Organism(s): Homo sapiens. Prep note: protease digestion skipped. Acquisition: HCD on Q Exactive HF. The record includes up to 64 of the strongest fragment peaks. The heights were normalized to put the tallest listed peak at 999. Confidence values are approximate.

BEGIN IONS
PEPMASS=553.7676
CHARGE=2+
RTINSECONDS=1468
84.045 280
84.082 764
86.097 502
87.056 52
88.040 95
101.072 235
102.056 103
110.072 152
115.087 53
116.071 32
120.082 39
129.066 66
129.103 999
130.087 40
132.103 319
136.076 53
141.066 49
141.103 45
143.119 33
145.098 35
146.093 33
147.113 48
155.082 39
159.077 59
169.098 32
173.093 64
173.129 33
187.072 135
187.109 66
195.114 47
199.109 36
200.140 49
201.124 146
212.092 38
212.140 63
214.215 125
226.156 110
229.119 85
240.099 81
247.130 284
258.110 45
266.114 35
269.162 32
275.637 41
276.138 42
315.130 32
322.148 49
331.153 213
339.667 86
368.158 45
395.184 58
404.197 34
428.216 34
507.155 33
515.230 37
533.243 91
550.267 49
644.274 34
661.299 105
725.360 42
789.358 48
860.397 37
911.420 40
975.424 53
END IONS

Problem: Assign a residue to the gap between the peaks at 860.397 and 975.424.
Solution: The gap amounts to 115.027; the matching residue is aspartate (D) at residue mass 115.027.

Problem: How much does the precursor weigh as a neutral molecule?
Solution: With 1.00728 as the proton mass, (m/z − 1.00728) × 2 = 1105.521 Da.

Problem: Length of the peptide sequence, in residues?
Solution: The peptide is 9 residues long.

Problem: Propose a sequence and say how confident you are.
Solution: KM[Oxidation]QEQQADL (0.90)

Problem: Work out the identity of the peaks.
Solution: 84.045 imm. E-18, 84.082 imm. K-17, 86.097 imm. L/I, 88.040 imm. D, 101.072 imm. Q, 102.056 imm. E, 132.103 y1, 212.140 b2-64, 229.119 y2-18, 247.130 y2, 276.138 b2, 315.130 int. QAD, 322.148 b5-18^2, 331.153 b5^2, 395.184 b6^2, 404.197 b3, 428.216 y4-18, 515.230 b4-18, 533.243 b4, 644.274 b5-17, 661.299 b5, 725.360 b6-64, 789.358 b6, 860.397 b7, 911.420 b8-64, 975.424 b8

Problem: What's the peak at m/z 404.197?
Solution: m/z 404.197 is due to b3, that is, the first 3 residues (KMQ), charge 1+.

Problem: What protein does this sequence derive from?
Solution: Dynactin subunit 1 (DCTN1, Q14203), residues 264 to 272.

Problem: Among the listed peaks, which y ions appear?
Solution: y1 and y2.